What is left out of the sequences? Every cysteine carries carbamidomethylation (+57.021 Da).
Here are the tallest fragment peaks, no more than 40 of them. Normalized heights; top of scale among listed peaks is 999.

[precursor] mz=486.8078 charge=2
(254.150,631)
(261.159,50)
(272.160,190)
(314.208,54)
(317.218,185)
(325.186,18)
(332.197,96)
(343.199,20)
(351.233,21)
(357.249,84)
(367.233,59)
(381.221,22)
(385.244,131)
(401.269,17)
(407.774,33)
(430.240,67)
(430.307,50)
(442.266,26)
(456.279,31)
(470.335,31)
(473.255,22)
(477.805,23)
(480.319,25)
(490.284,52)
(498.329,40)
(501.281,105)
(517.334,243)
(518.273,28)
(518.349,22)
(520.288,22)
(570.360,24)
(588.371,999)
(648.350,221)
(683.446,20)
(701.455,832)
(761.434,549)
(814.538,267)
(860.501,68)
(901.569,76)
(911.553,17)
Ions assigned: y3 +LGK = 317.218, y5 +SL = 517.334, y6 +A = 588.371, y7 +L = 701.455, y7²⁺ = 351.233, y8 +L = 814.538, y8²⁺ = 407.774, y9 +S = 901.569, b3 +ASL = 272.160, b4 +L = 385.244, b5 +A = 456.279, y6-H2O = 570.360, y7-H2O = 683.446, b3-H2O = 254.150, b4-H2O = 367.233, a4 = 357.249, prec-H2O²⁺ = 477.805, int(SLL) = 314.208
Potential peptides:
* ASLLASLLGK 99%
Formula: C44H81N11O13
Calculated mass: 971.6015 Da
Bonds covered: 6 of 9
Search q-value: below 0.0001
Protein's organism: Myxococcus xanthus
Order taken from the database: S6-L7, L8-K10

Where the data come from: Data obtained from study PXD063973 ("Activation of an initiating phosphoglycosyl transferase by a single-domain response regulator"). Sample source (organism): Myxococcus xanthus DK 1622. Recorded for this sample: strain: DK1622 background; material: cells. Proteins were proteolysed with trypsin. Acquired on Orbitrap Exploris 480 with HCD.